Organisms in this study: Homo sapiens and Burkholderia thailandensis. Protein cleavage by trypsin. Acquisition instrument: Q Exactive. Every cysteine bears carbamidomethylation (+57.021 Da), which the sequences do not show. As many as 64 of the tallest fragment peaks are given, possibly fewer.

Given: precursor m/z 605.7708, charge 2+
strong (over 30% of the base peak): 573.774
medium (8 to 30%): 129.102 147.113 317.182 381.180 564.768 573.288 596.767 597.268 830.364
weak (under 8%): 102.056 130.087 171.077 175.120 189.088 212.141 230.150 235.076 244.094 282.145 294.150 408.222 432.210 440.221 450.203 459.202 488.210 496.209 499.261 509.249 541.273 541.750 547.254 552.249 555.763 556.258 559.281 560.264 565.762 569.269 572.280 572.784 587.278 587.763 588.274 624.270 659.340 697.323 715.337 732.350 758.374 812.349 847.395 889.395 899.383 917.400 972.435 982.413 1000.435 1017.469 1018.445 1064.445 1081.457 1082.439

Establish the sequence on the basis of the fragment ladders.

At charge 2+, a precursor m/z of 605.7708 gives a neutral mass of 1209.527 Da.

y series read C-terminus first; origin at water plus a proton (19.018):
y1 147.113: +128.095 = K
y2 294.150: +147.037 = M(+15.99)
y3 381.180: +87.030 = S
y4 496.209: +115.029 = D
y5 624.270: +128.061 = Q
Intact peptide (MH+) less the final y ion: 586.26 = unidentified residues

b series, read from the N-terminus, beginning at a proton (1.007):
b? 488.210: +487.203 = unidentified residues
b? 587.278: +99.068 = V
b? 715.337: +128.059 = Q
b? 830.364: +115.027 = D
b? 917.400: +87.036 = S
Last b ion to MH+ minus water: 275.12 = a mass that would fit F + Q, or K + M(+15.99)

Reading, N- to C-terminus: <gap 487.203>VQDSM(ox)K (unresolved stretches are given as masses).

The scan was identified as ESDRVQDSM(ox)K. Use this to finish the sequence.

487.203 = ESDR (calculated 487.203)
Peptide mass: 1209.530 Da (calculated).

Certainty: high
Labelled peaks: 102.056 is a(1) | 129.102 is y(1)-H2O | 130.087 is y(1)-NH3 | 147.113 is y(1) | 189.088 is a(2) | 230.150 is y(2)-CH4SO | 294.150 is y(2) | 317.182 is y(3)-CH4SO | 381.180 is y(3) | 408.222 is y(7)-CH4SO 2+ | 432.210 is y(4)-CH4SO | 440.221 is y(7) 2+ | 459.202 is b(8) 2+ | 488.210 is b(4) | 496.209 is y(4) | 499.261 is internal-DRVQ | 559.281 is a(5) | 560.264 is y(5)-CH4SO | 569.269 is b(5)-H2O | 573.774 is precursor-CH4SO 2+ | 587.278 is b(5) | 596.767 is precursor-H2O 2+ | 597.268 is precursor-H2O 2+ isotope | 624.270 is y(5) | 659.340 is y(6)-CH4SO | 697.323 is b(6)-H2O | 715.337 is b(6) | 812.349 is b(7)-H2O | 830.364 is b(7) | 899.383 is b(8)-H2O | 917.400 is b(8) | 1000.435 is b(9)-CH4SO